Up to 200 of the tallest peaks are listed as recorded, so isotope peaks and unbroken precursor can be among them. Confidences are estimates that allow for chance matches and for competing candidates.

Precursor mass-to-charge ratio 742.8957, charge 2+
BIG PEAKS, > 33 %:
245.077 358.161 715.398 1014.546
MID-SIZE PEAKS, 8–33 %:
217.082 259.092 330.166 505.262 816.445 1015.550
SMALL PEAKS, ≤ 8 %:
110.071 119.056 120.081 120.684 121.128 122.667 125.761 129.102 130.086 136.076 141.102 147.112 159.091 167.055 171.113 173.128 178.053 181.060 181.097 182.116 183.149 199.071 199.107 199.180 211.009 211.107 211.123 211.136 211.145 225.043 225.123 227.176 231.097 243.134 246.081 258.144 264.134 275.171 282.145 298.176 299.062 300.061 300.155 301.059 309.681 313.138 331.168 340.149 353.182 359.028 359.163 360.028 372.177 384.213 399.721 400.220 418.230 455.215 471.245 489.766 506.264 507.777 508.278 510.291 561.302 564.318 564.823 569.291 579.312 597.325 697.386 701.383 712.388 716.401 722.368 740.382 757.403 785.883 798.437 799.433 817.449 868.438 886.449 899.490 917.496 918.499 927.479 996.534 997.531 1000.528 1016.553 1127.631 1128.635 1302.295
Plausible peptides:
#1 DEILPTTPISE[Methyl]QK	90%
Molecular formula: C65H109N15O24
Theoretical neutral mass: 1483.7770 Da
Bonds covered: 10 of 12
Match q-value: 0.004
Protein match: Small ribosomal subunit protein uS3 (RPS3, P23396)
Protein positions: 215-227
Observed mass: 1483.777 Da
Residues whose order the peaks leave open: D1-E2, P8-I9
Fragment ions:
y1-H2O 129.102
y1-NH3 130.086
y1 147.112
internal PT-CO 171.113
internal PT-H2O 181.097
internal LP-CO 183.149
internal PT 199.107
internal IL-CO 199.180
internal LP 211.145
a2 217.082
internal EI-H2O 225.123
internal IL 227.176
internal SE[Methyl] 231.097
internal EI 243.134
b2 245.077
b2 iso1 246.081
y2-NH3 258.144
y2 275.171
internal PTT-H2O 282.145
internal PIS 298.176
internal PTT 300.155
a3 330.166
a3 iso1 331.168
b3-H2O 340.149
b3 358.161
b3 iso1 359.163
y7-H2O²⁺ 399.721
y3-H2O 400.220
y3 418.230
b4 471.245
y4 505.262
y4 iso1 506.264
y9²⁺ 507.777
y9²⁺ iso1 508.278
internal PTTPI 510.291
y10²⁺ 564.318
y10²⁺ iso1 564.823
internal PISE[Methyl]Q 569.291
internal PTTPIS 597.325
y6-H2O 697.386
y6 715.398
y6 iso1 716.401
y7-H2O 798.437
y7-H2O iso1 799.433
y7 816.445
y7 iso1 817.449
y8-H2O 899.490
y8 917.496
y8 iso1 918.499
y9-H2O 996.534
y9-H2O iso1 997.531
y9 1014.546
y9 iso1 1015.550
y9 iso2 1016.553
y10 1127.631
y10 iso1 1128.635

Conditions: The sample originates from Homo sapiens. The proteins had been digested by trypsin. The spectra come from Q Exactive HF, and fragmentation was by HCD.